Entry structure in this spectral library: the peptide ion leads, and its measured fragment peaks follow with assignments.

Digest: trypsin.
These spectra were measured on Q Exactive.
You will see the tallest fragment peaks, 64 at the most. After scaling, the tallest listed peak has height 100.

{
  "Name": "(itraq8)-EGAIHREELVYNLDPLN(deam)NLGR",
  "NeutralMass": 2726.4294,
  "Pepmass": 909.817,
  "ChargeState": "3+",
  "mz": [110.072, 136.076, 141.093, 143.109, 145.101, 147.109, 158.093, 175.119, 183.150, 200.139, 201.183, 203.183, 215.114, 219.194, 221.194, 228.134, 230.077, 345.223, 434.253, 440.216, 442.243, 459.267, 491.275, 562.308, 574.295, 599.826, 600.326, 605.311, 613.823, 661.855, 670.365, 675.395, 705.902, 711.383, 719.899, 766.417, 767.402, 784.431, 801.433, 849.935, 858.455, 899.456, 904.133, 914.991, 963.984, 964.495, 972.509, 1012.537, 1126.572, 1135.068, 1135.587, 1147.592, 1148.078, 1203.142, 1212.137, 1212.621, 1246.651, 1247.639, 1289.625, 1291.652, 1293.151, 1438.772, 1510.733, 1639.798],
  "intensity": [5, 2, 5, 8, 6, 4, 4, 8, 4, 6, 13, 9, 4, 9, 6, 4, 4, 2, 21, 2, 8, 84, 2, 7, 32, 4, 5, 14, 17, 10, 23, 5, 8, 4, 19, 6, 7, 100, 10, 4, 22, 7, 5, 2, 3, 7, 33, 2, 6, 5, 6, 6, 5, 6, 8, 11, 6, 2, 6, 5, 5, 5, 5, 11],
  "assignment": ["imm H", "imm Y", "", "", "", "", "y1-NH3", "y1", "", "internal NL-CO", "", "", "y2-NH3", "", "", "internal NL", "internal N(deam)N", "y3", "b1", "", "y4-NH3", "y4", "b2", "b3", "y5", "", "", "b8-NH3++", "b8++", "b9-NH3++", "b9++", "b4", "", "b10-NH3++", "b10++", "", "y7-NH3", "y7", "b11++", "b12-NH3++", "b12++", "y8", "prec-NH3+++", "b13++", "b14-NH3++", "", "b14++", "y9", "y10", "", "", "y20++", "", "", "", "", "", "", "y11", "", "", "b10", "", ""]
}
Estimated confidence: 98%

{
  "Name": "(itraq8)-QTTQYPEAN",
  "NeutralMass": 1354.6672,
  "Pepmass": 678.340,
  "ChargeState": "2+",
  "mz": [101.071, 103.088, 110.072, 128.062, 133.061, 136.076, 141.093, 143.109, 145.101, 147.110, 159.104, 160.087, 163.098, 163.111, 187.072, 194.124, 199.108, 201.183, 203.184, 204.098, 219.194, 221.194, 227.102, 227.123, 243.116, 298.140, 300.174, 305.210, 323.221, 395.155, 413.164, 430.194, 433.269, 451.246, 451.313, 516.306, 532.339, 534.317, 617.354, 631.401, 635.363, 652.392, 655.930, 668.924, 719.399, 735.426, 745.415, 746.406, 763.422, 898.488, 926.487, 1007.655, 1191.661],
  "intensity": [8, 4, 65, 4, 49, 53, 43, 32, 56, 30, 20, 13, 23, 31, 17, 4, 44, 68, 63, 26, 51, 34, 100, 6, 18, 43, 38, 22, 25, 5, 7, 37, 82, 5, 18, 5, 7, 14, 7, 6, 15, 7, 25, 6, 7, 8, 16, 7, 88, 18, 44, 8, 6],
  "assignment": ["imm Q", "", "", "", "y1", "imm Y", "", "", "", "", "", "", "", "", "y2-NH3", "", "", "", "", "y2", "", "", "", "", "", "internal PEA", "", "whole tag", "", "", "y4-NH3", "y4", "b1", "", "", "b2-H2O", "", "b2", "b3-H2O", "", "b3", "", "", "", "", "a4", "b4-H2O", "", "b4", "a5", "b5", "", ""]
}
Estimated confidence: 99%

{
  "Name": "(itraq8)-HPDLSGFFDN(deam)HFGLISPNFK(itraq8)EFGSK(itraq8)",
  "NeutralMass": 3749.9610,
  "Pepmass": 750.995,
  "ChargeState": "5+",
  "mz": [110.071, 136.075, 141.093, 143.108, 145.100, 147.109, 156.076, 159.103, 163.097, 163.111, 185.091, 186.103, 201.183, 203.183, 205.096, 212.095, 213.086, 219.193, 221.193, 221.636, 225.097, 240.088, 249.135, 285.134, 305.206, 323.218, 325.137, 326.139, 326.171, 327.675, 335.222, 336.224, 370.220, 384.217, 396.202, 414.271, 418.727, 442.265, 451.312, 456.246, 515.583, 515.781, 524.916, 538.341, 592.945, 595.363, 616.652, 660.824, 674.285, 694.017, 718.338, 732.037, 742.437, 787.364, 809.473, 819.891, 831.471, 831.970, 871.465, 874.984, 932.024, 1016.570, 1017.083, 1090.100],
  "intensity": [100, 6, 41, 15, 16, 44, 10, 16, 9, 7, 11, 8, 22, 57, 5, 10, 40, 20, 53, 12, 11, 11, 9, 6, 23, 21, 8, 19, 5, 45, 6, 12, 7, 11, 6, 37, 6, 85, 26, 13, 13, 7, 14, 6, 9, 13, 7, 8, 5, 12, 7, 6, 10, 6, 7, 6, 17, 21, 7, 20, 7, 7, 12, 5],
  "assignment": ["imm H", "", "", "", "", "", "", "", "", "", "internal SP", "", "", "", "internal GF", "", "internal PD", "", "", "b1++", "", "", "", "internal HF", "", "", "", "", "", "b3++", "", "", "", "b4++", "", "a1", "b5-H2O++", "b1", "y1", "b6++", "", "", "b11+++", "y2", "b13+++", "y3", "", "b9++", "", "", "b10++", "", "y4", "", "", "", "y9++", "y9++ 13C", "y5", "y10++", "", "y13++", "", "y14++"]
}
Estimated confidence: 95%

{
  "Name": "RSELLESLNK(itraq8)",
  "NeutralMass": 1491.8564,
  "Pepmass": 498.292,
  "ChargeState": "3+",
  "mz": [102.055, 110.072, 129.103, 133.061, 141.093, 143.109, 145.101, 147.110, 150.079, 153.109, 159.092, 159.103, 160.088, 160.116, 163.098, 163.111, 173.129, 175.119, 181.061, 194.125, 199.071, 201.124, 201.183, 203.184, 214.101, 219.194, 221.194, 255.087, 262.201, 305.209, 317.177, 325.212, 328.142, 330.149, 335.189, 366.232, 371.733, 373.183, 388.283, 418.292, 434.250, 451.315, 458.271, 461.299, 469.241, 486.268, 547.337, 548.332, 565.358, 571.356, 576.331, 599.350, 649.411, 654.920, 659.396, 660.417, 700.398, 728.392, 765.469, 787.433, 797.415, 815.424, 900.510, 1308.818],
  "intensity": [38, 18, 10, 18, 42, 39, 46, 42, 8, 30, 8, 34, 40, 17, 82, 27, 41, 11, 11, 45, 15, 10, 68, 62, 23, 53, 52, 9, 27, 28, 8, 12, 10, 10, 25, 24, 12, 45, 9, 11, 26, 85, 16, 14, 8, 100, 21, 28, 86, 36, 9, 82, 9, 25, 12, 10, 31, 71, 8, 36, 61, 55, 15, 10],
  "assignment": ["imm E", "", "", "", "", "", "", "", "", "", "", "", "", "", "", "", "", "", "", "", "", "", "", "", "", "", "", "", "", "", "", "", "", "", "", "", "", "b3", "", "", "", "y1", "a4", "", "b4-NH3", "b4", "", "y2-NH3", "y2", "a5", "", "b5", "", "", "", "", "a6", "b6", "y4", "a7", "b7-H2O", "b7", "", ""]
}
Estimated confidence: 99%

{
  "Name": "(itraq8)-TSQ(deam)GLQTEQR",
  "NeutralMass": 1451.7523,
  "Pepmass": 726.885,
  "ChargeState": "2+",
  "mz": [101.071, 110.071, 112.087, 141.093, 143.109, 145.100, 147.110, 158.092, 159.104, 163.098, 163.111, 175.119, 187.072, 201.183, 203.184, 219.194, 221.195, 286.151, 303.178, 305.209, 323.219, 362.231, 388.248, 406.259, 475.280, 493.291, 502.272, 511.303, 533.269, 622.335, 661.328, 679.355, 717.881, 718.372, 792.438, 814.413, 831.428, 897.437, 914.457, 920.487, 942.447, 943.450, 960.473, 1030.480, 1047.508, 1104.515, 1130.522, 1132.527, 1148.554, 1232.553, 1234.560, 1288.641, 1289.637, 1292.656, 1306.636, 1307.661, 1310.657],
  "intensity": [6, 4, 4, 21, 27, 26, 26, 5, 17, 4, 8, 43, 5, 52, 41, 23, 25, 14, 52, 4, 13, 16, 23, 17, 5, 6, 5, 7, 14, 5, 7, 14, 28, 21, 6, 5, 34, 5, 5, 13, 6, 6, 31, 5, 51, 6, 6, 6, 100, 5, 14, 6, 6, 8, 14, 13, 34],
  "assignment": ["imm Q", "", "imm R-NH3", "", "", "", "", "y1-NH3", "", "", "", "y1", "", "", "", "", "", "y2-NH3", "y2", "", "", "", "", "b1", "b2-H2O", "b2", "", "", "y4", "b3", "y5", "b4", "prec-H2O++", "prec-NH3++", "b5", "y7-NH3", "y7", "", "", "b6", "", "y8-NH3", "y8", "y9-NH3", "y9", "", "", "", "", "", "", "", "", "", "", "", ""]
}
Estimated confidence: 99%

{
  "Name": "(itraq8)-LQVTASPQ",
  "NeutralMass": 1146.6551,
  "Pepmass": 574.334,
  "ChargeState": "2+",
  "mz": [101.071, 110.071, 130.050, 141.093, 143.109, 145.100, 147.076, 147.110, 157.097, 159.092, 159.104, 160.088, 163.097, 163.111, 167.083, 175.119, 176.114, 185.092, 188.152, 201.183, 203.184, 219.193, 221.194, 227.102, 244.129, 257.159, 259.092, 274.141, 305.209, 323.219, 390.299, 418.293, 426.283, 426.774, 442.271, 451.316, 472.314, 500.310, 546.351, 550.092, 631.380, 645.415, 691.814, 716.412, 728.450, 746.463, 817.509, 844.514, 886.516, 887.517, 930.529, 1006.616],
  "intensity": [4, 14, 12, 21, 18, 68, 38, 17, 4, 5, 15, 11, 12, 19, 3, 9, 4, 3, 4, 54, 30, 27, 13, 5, 100, 4, 5, 3, 12, 9, 5, 36, 3, 4, 3, 4, 4, 10, 33, 5, 3, 13, 10, 6, 5, 9, 5, 14, 4, 6, 4, 11],
  "assignment": ["imm Q", "", "y1-NH3", "", "", "", "y1", "", "", "", "", "", "", "", "", "", "", "", "", "", "", "", "", "y2-NH3", "y2", "", "", "", "whole tag", "", "a1", "b1", "", "", "", "", "", "", "b2", "", "", "b3", "", "", "b4-H2O", "b4", "b5", "", "b6-H2O", "b6-NH3", "", ""]
}
Estimated confidence: 99%